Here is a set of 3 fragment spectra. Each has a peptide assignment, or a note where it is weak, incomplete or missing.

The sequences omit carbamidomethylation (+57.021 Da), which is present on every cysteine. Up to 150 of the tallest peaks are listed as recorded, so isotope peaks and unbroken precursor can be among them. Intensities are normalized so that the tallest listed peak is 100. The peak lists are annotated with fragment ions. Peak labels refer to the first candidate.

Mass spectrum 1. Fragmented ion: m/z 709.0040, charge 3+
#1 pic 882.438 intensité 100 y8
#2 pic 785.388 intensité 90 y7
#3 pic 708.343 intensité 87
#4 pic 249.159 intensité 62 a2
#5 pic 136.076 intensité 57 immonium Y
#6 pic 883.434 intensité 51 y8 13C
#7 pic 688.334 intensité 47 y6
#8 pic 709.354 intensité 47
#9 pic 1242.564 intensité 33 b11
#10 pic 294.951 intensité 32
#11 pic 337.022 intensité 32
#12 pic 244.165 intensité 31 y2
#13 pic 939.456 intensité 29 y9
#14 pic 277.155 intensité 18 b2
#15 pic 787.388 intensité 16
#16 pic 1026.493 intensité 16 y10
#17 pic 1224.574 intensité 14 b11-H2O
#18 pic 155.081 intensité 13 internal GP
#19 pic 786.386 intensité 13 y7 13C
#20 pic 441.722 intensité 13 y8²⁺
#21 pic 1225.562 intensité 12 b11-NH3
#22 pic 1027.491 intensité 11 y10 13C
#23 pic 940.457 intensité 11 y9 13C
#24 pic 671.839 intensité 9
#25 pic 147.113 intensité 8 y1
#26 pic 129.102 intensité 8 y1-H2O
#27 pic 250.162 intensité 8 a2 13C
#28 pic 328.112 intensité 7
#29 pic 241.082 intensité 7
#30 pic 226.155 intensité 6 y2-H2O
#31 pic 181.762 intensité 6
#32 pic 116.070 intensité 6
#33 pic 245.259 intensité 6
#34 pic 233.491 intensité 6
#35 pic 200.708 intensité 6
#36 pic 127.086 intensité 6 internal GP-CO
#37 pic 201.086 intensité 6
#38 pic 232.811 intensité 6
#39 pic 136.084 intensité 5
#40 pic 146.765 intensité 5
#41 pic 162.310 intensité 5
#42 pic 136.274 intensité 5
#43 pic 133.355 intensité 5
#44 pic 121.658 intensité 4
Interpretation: LYQGHLQEESGPPPESMPK as its M+1 isotope, probability 0.80; LYQGHLQ[Deamidated]EESGPPPESMPK, probability 0.05
From protein: Small ribosomal subunit protein mS40 (MRPS18B, Q9Y676)
Position in protein: 219-237

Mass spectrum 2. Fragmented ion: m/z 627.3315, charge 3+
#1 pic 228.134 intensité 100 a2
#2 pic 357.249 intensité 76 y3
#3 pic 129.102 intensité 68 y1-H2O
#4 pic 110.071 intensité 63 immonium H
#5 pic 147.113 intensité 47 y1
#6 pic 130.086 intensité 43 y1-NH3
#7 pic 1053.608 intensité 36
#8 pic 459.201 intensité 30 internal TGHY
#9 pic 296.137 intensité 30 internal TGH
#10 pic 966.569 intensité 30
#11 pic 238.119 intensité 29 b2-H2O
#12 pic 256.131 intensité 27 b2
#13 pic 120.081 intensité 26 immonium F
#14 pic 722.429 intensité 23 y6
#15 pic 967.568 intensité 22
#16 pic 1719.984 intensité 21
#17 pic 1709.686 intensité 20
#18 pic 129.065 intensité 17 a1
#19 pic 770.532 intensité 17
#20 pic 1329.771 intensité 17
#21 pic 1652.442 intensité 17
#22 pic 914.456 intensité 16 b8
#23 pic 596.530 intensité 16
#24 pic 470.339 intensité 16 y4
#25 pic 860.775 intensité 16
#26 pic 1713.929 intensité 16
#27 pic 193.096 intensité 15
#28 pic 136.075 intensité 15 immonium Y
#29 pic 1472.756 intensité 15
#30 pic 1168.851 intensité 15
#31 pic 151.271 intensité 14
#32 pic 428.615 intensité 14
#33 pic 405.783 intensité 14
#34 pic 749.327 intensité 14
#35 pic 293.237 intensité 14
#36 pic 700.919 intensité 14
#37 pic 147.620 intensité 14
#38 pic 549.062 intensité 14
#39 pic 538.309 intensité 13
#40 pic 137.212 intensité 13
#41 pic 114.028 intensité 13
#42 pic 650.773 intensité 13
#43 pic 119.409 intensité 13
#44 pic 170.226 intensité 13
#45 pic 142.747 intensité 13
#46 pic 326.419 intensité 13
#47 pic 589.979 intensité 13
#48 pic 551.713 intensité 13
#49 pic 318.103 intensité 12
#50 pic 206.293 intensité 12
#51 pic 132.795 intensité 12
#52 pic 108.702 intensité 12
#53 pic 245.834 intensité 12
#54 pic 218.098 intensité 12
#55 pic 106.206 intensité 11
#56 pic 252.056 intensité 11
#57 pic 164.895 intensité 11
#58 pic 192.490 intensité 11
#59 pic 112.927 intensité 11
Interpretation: [Acetyl]-NVTGHYISPFHDIPLK, probability 0.90
Calculated mass: 1878.9628 Da
Share of listed intensity explained: 49%
From protein: Inorganic pyrophosphatase 2, mitochondrial (PPA2, Q9H2U2)
Position in protein: 54-69
Residues the ladder does not order: N1-V2, T3-S8, P9-F10, H11-D12, P14-L15

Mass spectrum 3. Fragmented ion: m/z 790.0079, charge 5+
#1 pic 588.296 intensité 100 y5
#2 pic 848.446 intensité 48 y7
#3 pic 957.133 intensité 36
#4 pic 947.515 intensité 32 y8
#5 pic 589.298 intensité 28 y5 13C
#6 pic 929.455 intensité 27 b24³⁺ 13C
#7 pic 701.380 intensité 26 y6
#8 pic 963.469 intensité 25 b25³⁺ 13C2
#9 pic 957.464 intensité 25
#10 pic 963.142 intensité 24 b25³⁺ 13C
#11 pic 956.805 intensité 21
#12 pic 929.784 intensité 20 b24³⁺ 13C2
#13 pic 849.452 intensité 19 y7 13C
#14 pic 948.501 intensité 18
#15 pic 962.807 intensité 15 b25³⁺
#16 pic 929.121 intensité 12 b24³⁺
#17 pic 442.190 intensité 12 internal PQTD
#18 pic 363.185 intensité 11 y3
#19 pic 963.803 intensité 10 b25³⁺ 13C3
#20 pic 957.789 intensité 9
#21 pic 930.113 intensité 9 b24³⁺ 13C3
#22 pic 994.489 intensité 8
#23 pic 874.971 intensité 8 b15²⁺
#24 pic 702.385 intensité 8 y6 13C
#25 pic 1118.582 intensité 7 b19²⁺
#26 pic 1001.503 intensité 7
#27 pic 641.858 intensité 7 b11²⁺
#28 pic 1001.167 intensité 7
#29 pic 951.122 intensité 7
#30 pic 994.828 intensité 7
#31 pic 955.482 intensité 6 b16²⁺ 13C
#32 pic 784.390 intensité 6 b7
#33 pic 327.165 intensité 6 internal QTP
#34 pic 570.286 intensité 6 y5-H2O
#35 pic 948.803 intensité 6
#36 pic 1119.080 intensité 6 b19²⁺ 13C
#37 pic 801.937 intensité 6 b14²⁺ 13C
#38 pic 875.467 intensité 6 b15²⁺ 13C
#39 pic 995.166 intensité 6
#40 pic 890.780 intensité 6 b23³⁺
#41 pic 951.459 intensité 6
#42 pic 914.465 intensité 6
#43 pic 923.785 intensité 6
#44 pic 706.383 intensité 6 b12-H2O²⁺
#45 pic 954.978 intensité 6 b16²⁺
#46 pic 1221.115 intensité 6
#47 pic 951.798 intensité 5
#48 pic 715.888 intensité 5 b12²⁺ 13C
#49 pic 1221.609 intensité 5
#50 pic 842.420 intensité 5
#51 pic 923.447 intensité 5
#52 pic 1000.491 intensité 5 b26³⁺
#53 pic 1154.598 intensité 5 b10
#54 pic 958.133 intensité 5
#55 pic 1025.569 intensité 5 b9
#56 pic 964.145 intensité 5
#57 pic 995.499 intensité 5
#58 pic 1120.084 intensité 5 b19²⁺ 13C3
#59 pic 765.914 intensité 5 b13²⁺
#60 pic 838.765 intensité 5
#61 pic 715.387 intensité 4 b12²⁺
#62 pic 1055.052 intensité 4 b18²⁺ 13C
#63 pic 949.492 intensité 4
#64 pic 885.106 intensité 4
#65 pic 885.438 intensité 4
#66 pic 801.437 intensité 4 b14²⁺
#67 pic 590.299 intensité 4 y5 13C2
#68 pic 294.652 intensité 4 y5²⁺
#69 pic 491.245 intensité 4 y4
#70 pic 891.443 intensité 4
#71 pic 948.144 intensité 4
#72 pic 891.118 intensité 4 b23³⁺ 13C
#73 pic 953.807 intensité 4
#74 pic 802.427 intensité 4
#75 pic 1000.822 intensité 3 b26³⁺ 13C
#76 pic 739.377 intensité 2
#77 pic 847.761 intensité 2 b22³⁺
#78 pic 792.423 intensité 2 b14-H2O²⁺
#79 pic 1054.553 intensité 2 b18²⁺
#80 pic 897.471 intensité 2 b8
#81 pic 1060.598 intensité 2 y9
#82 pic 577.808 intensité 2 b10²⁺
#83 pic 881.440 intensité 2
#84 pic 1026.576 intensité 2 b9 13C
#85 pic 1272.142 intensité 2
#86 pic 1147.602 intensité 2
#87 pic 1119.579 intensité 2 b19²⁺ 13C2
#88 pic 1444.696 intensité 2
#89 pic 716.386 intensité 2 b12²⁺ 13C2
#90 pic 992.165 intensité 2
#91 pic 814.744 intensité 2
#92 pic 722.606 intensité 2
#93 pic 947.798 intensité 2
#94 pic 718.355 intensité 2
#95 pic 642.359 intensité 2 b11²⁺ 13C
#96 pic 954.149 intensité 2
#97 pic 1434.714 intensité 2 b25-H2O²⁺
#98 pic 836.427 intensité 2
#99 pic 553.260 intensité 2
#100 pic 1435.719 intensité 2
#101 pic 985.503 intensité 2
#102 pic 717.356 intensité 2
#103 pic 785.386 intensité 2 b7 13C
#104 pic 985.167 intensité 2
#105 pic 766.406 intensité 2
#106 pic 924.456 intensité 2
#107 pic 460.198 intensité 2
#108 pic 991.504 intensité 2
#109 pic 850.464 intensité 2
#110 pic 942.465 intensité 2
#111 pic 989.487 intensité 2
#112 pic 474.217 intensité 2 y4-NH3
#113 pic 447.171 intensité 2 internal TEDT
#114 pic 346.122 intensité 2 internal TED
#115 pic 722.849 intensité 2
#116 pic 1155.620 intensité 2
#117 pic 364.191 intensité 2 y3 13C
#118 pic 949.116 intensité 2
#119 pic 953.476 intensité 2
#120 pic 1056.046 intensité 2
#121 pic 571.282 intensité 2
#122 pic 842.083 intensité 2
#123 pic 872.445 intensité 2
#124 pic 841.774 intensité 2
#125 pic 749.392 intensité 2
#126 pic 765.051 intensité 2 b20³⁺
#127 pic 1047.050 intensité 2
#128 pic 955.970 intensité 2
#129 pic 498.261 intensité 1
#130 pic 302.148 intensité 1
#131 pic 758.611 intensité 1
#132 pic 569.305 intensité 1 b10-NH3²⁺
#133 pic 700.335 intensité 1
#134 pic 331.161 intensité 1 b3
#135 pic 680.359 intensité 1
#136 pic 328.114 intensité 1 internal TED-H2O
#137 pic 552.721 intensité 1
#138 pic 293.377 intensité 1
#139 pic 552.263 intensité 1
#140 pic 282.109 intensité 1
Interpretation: TQTPRAELKEKFTAFCKAQGFTEDTIVFLPQTDK, probability 0.99
Calculated mass: 3944.9982 Da
Share of listed intensity explained: 65%
From protein: Prostaglandin-H2 D-isomerase (PTGDS, P41222)
Position in protein: 152-185
Residues the ladder does not order: T1-T3, P4-E7, K17-A18, F21-T22, T32-K34

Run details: Sample: Homo sapiens. The proteins underwent trypsin digestion. The fragmentation method was HCD.